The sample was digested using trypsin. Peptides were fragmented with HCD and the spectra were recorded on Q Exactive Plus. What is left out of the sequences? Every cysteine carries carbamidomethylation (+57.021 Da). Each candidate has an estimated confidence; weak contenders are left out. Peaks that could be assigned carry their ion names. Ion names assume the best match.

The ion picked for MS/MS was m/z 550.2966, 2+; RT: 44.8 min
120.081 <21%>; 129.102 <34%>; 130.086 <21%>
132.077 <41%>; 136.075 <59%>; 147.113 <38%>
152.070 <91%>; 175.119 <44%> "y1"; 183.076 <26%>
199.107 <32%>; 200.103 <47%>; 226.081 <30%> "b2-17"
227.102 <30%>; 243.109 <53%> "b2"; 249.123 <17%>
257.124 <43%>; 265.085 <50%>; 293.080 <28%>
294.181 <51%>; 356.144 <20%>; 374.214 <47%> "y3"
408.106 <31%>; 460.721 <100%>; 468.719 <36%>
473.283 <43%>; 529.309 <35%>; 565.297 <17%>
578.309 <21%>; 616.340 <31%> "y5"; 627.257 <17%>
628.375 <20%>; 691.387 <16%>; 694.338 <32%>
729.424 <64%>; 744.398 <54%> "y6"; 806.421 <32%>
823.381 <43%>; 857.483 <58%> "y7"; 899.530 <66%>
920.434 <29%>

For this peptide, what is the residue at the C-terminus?
Arginine (R).

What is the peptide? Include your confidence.
NQLQELAQR
Match confidence: 99%
Next best: -

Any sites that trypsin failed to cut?
There are none.

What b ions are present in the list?
b2.